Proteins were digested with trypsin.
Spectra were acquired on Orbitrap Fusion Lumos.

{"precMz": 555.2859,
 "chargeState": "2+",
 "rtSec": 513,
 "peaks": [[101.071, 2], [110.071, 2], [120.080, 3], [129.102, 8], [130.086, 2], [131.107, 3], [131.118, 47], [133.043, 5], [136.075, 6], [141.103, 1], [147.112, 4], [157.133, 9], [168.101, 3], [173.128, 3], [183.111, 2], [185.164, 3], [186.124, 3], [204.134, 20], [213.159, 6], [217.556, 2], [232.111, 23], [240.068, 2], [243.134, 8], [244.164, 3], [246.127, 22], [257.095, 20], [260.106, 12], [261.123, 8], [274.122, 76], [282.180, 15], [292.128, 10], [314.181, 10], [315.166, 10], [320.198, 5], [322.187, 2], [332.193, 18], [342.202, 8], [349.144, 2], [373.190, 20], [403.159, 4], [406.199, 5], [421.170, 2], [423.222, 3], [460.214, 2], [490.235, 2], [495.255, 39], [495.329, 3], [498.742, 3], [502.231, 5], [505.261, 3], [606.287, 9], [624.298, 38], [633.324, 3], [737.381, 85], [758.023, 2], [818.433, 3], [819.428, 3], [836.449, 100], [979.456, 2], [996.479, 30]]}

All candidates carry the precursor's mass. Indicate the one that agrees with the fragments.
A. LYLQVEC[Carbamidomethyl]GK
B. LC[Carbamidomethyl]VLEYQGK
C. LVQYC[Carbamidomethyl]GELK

Option B, LC[Carbamidomethyl]VLEYQGK. Counting the matched b and y ions gives 4 for A, 11 for B and 5 for C.

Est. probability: 0.99
Ions assigned: 147.112 y1, 204.134 y2, 332.193 y3, 495.255 y4, 624.298 y5, 737.381 y6, 836.449 y7, 996.479 y8, 498.742 y8²⁺, 274.122 b2, 373.190 b3, 129.102 y1-H2O, 130.086 y1-NH3, 186.124 y2-H2O, 314.181 y3-H2O, 315.166 y3-NH3, 606.287 y5-H2O, 818.433 y7-H2O, 819.428 y7-NH3, 979.456 y8-NH3, 490.235 y8-NH3²⁺, 246.127 a2, 185.164 internal-VL-CO, 213.159 internal-VL, 232.111 internal-C[Carbamidomethyl]V-CO, 243.134 internal-LE, 260.106 internal-C[Carbamidomethyl]V, 292.128 internal-YQ, 342.202 internal-VLE, 403.159 internal-EYQ-H2O, 406.199 internal-LEY, 421.170 internal-EYQ, 502.231 internal-C[Carbamidomethyl]VLE, 505.261 internal-VLEY, 101.071 Q immonium, 133.043 C(cam) immonium, 136.075 Y immonium